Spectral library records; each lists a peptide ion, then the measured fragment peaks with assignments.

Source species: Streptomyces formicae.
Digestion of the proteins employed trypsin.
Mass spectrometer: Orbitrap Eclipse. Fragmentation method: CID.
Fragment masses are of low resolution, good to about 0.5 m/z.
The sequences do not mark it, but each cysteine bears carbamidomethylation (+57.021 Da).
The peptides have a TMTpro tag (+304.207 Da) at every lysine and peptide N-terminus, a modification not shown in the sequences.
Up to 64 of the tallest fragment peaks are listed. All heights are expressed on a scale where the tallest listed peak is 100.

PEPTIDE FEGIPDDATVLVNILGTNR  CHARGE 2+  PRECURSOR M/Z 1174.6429
424.39|2 (a1+), 452.28|6 (b1+), 560.43|2 (y5+),
581.39|10 (b2+), 638.43|18 (b3+), 639.34|5 (b3+ isotope),
723.46|14 (a4+), 724.45|6, 751.49|39 (b4+),
752.44|18 (b4+ isotope), 787.44|8 (y7+), 788.49|5 (y7+ isotope),
886.55|3 (y8+), 887.54|3, 963.51|10 (b6+),
964.55|7 (b6+ isotope), 999.60|9 (y9+), 1000.60|9,
1078.57|16 (b7+), 1079.59|15, 1080.61|2,
1098.70|2 (y10+), 1099.65|3, 1114.65|2,
1122.58|2, 1139.84|7, 1140.37|5,
1144.16|2, 1150.49|3, 1153.03|4,
1157.09|3, 1157.59|3, 1200.70|3,
1251.63|2, 1270.73|17 (y12+), 1271.76|25,
1272.77|4, 1332.65|2 (b10-NH3+), 1349.67|5 (b10+),
1350.65|6, 1385.78|12 (y13+), 1386.82|19,
1387.76|3, 1462.78|4 (b11+), 1463.86|5,
1500.86|2 (y14+), 1501.81|3, 1561.80|4 (b12+),
1562.83|10, 1580.82|5 (y15-NH3+), 1581.87|3 (y15-NH3+ isotope),
1597.89|42 (y15+), 1598.50|4, 1598.88|100,
1599.92|14, 1676.80|3, 1711.98|4,
1767.98|5 (y17+), 1768.95|19, 1770.04|3,
1789.96|3, 1879.95|3 (y18-NH3+), 1897.95|8,
1903.01|3
Match confidence: high

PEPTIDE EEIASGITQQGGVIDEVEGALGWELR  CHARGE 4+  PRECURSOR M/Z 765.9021
288.24|11 (y2+), 295.14|20, 417.30|11 (y3+),
451.36|21, 502.83|15, 544.35|9,
553.27|15, 553.80|9, 564.40|16,
565.40|9, 603.37|23 (y4+), 610.24|9,
660.37|49 (y5+), 661.31|20 (y5+ isotope), 665.26|11,
671.32|9, 673.49|11, 676.40|12 (b3+),
677.53|12, 678.14|9, 681.36|18,
682.00|16, 692.36|11, 705.41|25,
706.01|17, 709.89|12, 710.39|13,
716.95|15, 717.32|25, 721.21|11,
722.11|10, 728.02|17, 730.40|26,
731.09|9, 734.20|11, 738.35|10,
740.10|9, 747.36|11 (b4+), 748.10|35,
748.54|38, 749.41|21, 756.99|9,
805.10|10, 844.49|20 (y7+), 845.02|15,
850.36|10, 888.46|12, 888.91|10,
891.47|10 (b6+), 901.54|16 (y8+), 902.42|13,
907.88|10, 921.47|9, 925.70|10,
931.57|9, 978.95|9, 1001.56|65,
1002.08|100, 1004.62|22 (b7+), 1005.57|13 (b7+ isotope),
1028.98|11, 1029.51|12 (y19++), 1029.94|10,
1145.58|15
Match confidence: high

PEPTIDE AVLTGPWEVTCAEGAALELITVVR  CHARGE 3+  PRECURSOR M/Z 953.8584
373.29|11 (y3+), 474.32|47 (y4+), 475.32|22,
587.44|24 (y5+), 588.41|16, 680.33|11,
689.41|10 (b4+), 700.51|23 (y6+), 711.92|12,
750.28|18, 768.42|12, 768.92|12,
776.51|15, 795.45|9 (b12++), 798.98|15,
817.98|10, 829.52|25 (y7+), 830.51|17 (y7+ isotope),
860.74|9, 880.42|23, 880.91|14,
888.49|19 (b14++), 889.08|19, 904.44|12,
923.53|9, 924.00|24 (b15++), 924.51|34,
925.02|9, 942.63|26 (y8+), 943.57|13 (y8+ isotope),
959.91|20, 960.49|13, 1011.06|15,
1011.53|24 (b7-H2O+), 1011.92|11, 1012.69|12,
1013.62|35 (y9+), 1014.61|24 (y9+ isotope), 1016.00|13 (b17++),
1016.56|36, 1050.98|9, 1080.58|17 (b18++),
1081.12|43, 1137.13|30, 1137.61|52,
1138.10|37, 1141.72|17 (y11+), 1142.73|15 (y11+ isotope),
1193.63|27, 1194.13|100 (b20++), 1194.64|50,
1235.62|12, 1244.63|44 (b21++), 1245.10|21,
1257.65|14 (b9+), 1258.71|23, 1284.67|24 (b22-H2O++),
1285.17|74, 1285.67|53, 1343.28|10 (b23++),
1343.75|36, 1344.21|18, 1358.80|12 (b10+),
1596.88|10
Match confidence: high

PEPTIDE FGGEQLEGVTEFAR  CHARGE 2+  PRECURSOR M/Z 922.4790
393.17|7 (y3+), 424.30|9 (a1+), 452.24|19 (b1+),
566.34|8 (b3+), 623.39|17 (y5+), 667.45|7 (a4+),
695.32|13 (b4+), 779.43|42 (y7+), 780.42|32,
810.98|7, 823.49|23 (b5+), 824.51|16 (b5+ isotope),
857.17|6, 870.51|17, 874.20|9,
882.65|8, 887.28|7, 887.91|17,
891.32|6 (y8-NH3+), 891.88|7, 896.83|8,
900.96|16, 904.66|11, 905.19|7,
908.42|13 (y8+), 909.43|17, 913.95|28,
936.54|8 (b6+), 937.45|10, 1004.60|8 (y9-NH3+),
1022.47|13, 1065.60|30 (b7+), 1066.60|39,
1079.86|9, 1123.58|10, 1133.53|7,
1149.62|14 (y10+), 1150.59|35, 1221.68|16 (b9+),
1222.70|28, 1279.69|9, 1336.69|13,
1392.66|19 (y13+), 1393.71|76, 1394.43|7,
1452.80|14, 1540.77|10, 1599.70|6,
1612.75|7, 1615.80|24, 1667.75|7,
1669.81|8 (b13+), 1670.83|22, 1671.76|8,
1683.86|58, 1684.82|100, 1685.78|38,
1686.85|51, 1687.49|7, 1687.85|97,
1688.86|49, 1689.84|48, 1690.79|26,
1714.77|6
Match confidence: high

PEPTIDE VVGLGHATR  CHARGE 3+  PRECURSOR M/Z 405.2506
167.03|3, 175.06|4 (y1+), 195.06|3,
242.58|40 (y4++), 243.12|6, 253.57|8,
266.68|9, 271.13|29 (y5++ or y8+++), 271.60|8,
276.16|11 (y2+), 280.66|4, 305.28|16,
327.72|12 (y6++), 337.17|4, 347.20|42 (y3+),
348.15|8, 356.15|21 (y7++), 356.69|8,
362.19|4, 365.37|4, 365.75|3 (b5++),
375.65|4, 376.27|17 (a1+), 377.22|15,
378.93|5, 387.15|11, 388.27|100,
390.51|8, 390.94|5, 393.22|4,
395.19|15, 396.22|13, 396.71|11,
399.23|39 (parent-H2O+++), 399.61|11, 420.26|14,
434.21|21 (b6++), 434.76|5, 451.27|4,
469.82|6 (b7++), 484.30|22 (y4+), 494.83|8,
503.33|12 (b2+), 519.32|5, 519.75|3,
520.41|13 (b8++), 527.24|5, 528.24|4,
528.76|8, 529.25|15, 529.80|14,
530.33|7, 532.26|4, 541.30|52 (y5+),
542.26|11 (y5+ isotope), 560.32|62 (b3+), 561.33|11 (b3+ isotope),
673.49|15 (b4+), 682.46|7, 711.37|7 (y7+),
712.38|4 (y7+ isotope), 730.51|26 (b5+), 731.45|6 (b5+ isotope),
810.47|5 (y8+)
Match confidence: high

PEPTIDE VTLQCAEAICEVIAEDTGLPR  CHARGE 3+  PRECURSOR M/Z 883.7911
272.21|19 (y2+), 385.25|10 (y3+), 404.32|3 (b1+),
442.26|5 (y4+), 543.40|3 (y5+), 589.36|6 (b8++),
589.84|4, 592.32|3, 640.30|3 (y6-H2O+),
645.89|10 (b9++), 646.38|9, 658.36|10 (y6+),
659.33|4 (y6+ isotope), 745.40|3, 746.45|3,
769.45|3 (y7-H2O+), 787.42|12 (y7+), 788.47|8,
790.40|5 (b11++), 790.85|4, 816.43|3,
839.88|14 (b12++), 840.42|18, 840.91|8,
841.42|3, 858.44|14 (y8+), 859.45|10,
863.44|4 (y16-H2O++), 863.89|6, 866.26|3,
896.48|7 (b13++), 896.97|15, 897.44|5,
906.42|3 (b5+), 932.00|10, 932.48|16 (b14++),
932.97|8, 933.45|3, 971.46|7 (y9+),
972.51|4 (y9+ isotope), 996.53|5, 996.99|8 (b15++),
997.51|5, 1104.54|6 (b17++), 1105.07|20,
1105.59|13, 1106.56|4, 1111.47|5,
1124.09|15, 1124.58|64, 1125.09|28,
1133.49|12 (b18++), 1134.07|9, 1176.05|3,
1177.65|5 (b8+), 1181.13|6, 1181.60|3 (y11-H2O+),
1189.62|23 (b19++), 1190.14|100, 1190.67|58,
1290.68|15 (b9+), 1291.75|14 (b9+ isotope), 1292.70|4,
1792.88|4
Match confidence: high